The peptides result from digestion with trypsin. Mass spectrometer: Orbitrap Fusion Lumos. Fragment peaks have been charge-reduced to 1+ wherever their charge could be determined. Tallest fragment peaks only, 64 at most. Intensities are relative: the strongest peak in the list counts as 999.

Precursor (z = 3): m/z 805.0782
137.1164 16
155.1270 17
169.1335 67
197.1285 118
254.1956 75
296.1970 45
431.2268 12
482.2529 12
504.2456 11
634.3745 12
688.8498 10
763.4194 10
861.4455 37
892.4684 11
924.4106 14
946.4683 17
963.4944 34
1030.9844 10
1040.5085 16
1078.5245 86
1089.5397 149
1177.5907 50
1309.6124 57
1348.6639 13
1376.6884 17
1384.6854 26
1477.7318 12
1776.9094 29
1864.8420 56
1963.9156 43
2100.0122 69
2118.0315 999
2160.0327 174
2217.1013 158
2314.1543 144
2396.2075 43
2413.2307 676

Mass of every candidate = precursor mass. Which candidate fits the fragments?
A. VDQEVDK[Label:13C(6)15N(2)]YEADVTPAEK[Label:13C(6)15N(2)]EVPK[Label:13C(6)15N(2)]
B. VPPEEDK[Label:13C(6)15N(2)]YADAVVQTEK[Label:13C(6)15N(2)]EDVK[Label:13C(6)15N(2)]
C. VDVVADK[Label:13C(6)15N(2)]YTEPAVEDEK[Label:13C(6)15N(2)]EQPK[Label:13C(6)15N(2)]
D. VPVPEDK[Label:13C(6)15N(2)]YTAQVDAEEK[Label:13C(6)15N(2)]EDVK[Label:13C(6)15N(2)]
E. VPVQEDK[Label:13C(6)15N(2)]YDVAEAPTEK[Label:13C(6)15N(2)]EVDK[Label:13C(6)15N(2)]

D
The b and y ions that match come to 2 for A, 8 for B, 2 for C, 20 for D and 8 for E.

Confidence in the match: 0.99
Fragment ions: y1-H2O 137.1164 | y1 155.1270 | a2 169.1335 | b2 197.1285 | y2 254.1956 | b3 296.1970 | y8^2+ 482.2529 | y5 634.3745 | y12^2+ 688.8498 | y6 763.4194 | y7 892.4684 | y16^2+ 946.4683 | y8 963.4944 | y9 1078.5245 | y10 1177.5907 | y12 1376.6884 | y13 1477.7318 | y15 1776.9094 | y18-H2O 2100.0122 | y18 2118.0315 | b19 2160.0327 | y19 2217.1013 | y20 2314.1543 | parent 2413.2307